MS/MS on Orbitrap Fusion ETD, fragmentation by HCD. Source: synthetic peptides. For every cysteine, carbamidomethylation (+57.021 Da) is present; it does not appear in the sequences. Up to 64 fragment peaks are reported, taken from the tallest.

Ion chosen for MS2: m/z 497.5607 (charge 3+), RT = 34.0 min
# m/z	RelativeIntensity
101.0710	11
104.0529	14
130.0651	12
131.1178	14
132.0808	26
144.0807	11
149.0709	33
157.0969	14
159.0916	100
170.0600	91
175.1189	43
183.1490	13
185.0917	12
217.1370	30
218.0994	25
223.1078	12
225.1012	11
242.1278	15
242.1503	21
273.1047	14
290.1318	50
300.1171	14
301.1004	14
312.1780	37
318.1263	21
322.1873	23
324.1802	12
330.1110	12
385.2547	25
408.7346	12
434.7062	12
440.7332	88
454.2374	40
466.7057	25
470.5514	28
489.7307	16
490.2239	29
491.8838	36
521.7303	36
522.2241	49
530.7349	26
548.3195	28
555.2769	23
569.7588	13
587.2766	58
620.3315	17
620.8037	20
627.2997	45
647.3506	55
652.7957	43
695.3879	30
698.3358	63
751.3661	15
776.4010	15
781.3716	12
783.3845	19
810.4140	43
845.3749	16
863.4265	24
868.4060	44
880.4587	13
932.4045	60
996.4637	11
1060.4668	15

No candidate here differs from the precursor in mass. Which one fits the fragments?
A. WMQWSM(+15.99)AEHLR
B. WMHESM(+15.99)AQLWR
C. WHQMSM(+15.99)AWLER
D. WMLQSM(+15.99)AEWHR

Chosen: D (WMLQSM(+15.99)AEWHR).

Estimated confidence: 0.99
Peak annotations:
101.0710  immonium Q
104.0529  immonium M
159.0916  immonium W
175.1189  y1
242.1503  internal LQ
290.1318  a2
300.1171  b2-H2O
312.1780  y2
318.1263  b2
434.7062  y7-CH4SO++
466.7057  y7++
491.8838  p-NH3+++
521.7303  y8-H2O++
522.2241  y8-NH3++
530.7349  y8++
555.2769  y9-CH4SO++
587.2766  y9++
620.8037  y10-CH4SO++
627.2997  y4
652.7957  y10++
698.3358  y5
781.3716  y6-CH4SO
845.3749  y6
868.4060  y7-CH4SO
932.4045  y7
996.4637  y8-CH4SO
1060.4668  y8